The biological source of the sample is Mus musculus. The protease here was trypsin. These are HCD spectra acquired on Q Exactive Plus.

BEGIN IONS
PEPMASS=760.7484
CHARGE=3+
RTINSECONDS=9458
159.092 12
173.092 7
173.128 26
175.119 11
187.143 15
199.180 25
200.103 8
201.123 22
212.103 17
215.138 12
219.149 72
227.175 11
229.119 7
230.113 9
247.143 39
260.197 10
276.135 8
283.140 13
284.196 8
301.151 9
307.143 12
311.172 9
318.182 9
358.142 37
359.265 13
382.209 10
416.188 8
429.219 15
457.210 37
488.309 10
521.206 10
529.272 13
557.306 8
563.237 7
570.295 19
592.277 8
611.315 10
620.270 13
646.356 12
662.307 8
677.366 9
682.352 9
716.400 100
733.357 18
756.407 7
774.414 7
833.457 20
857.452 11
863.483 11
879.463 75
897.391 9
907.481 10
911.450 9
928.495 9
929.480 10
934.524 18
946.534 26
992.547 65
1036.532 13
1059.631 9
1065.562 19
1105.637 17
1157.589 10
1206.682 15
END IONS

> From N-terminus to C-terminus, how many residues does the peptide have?
22 amino acid residues.

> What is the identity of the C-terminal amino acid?
Lysine (K).

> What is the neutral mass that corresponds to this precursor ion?
2279.223 Da. Working: subtract the proton mass 1.00728 from the m/z, then multiply by 3.

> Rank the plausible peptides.
1. FVAGSLAGATAQTIIYPMEVLK: almost certain

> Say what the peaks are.
internal AT (173.09) | internal SL-CO (173.13) | internal TI-CO (187.14) | internal II-CO (199.18) | internal AQ (200.10) | internal SL (201.12) | internal QT-H2O (212.10) | internal TI (215.14) | a2 (219.15) | internal II (227.18) | internal EV (229.12) | internal QT (230.11) | b2 (247.14) | y2 (260.20) | internal TAQ-H2O (283.14) | internal TAQ (301.15) | b3 (318.18) | internal PME (358.14) | y3 (359.27) | internal PMEV (457.21) | y4 (488.31) | internal YPME (521.21) | b6-H2O (557.31) | internal PMEVL (570.30) | b7 (646.36) | y6 (716.40) | b9-H2O (756.41) | b9 (774.41) | b10-H2O (857.45) | y7 (879.46) | b11-H2O (928.50) | y8 (992.55) | y9 (1105.64) | b13-H2O (1157.59) | y10 (1206.68)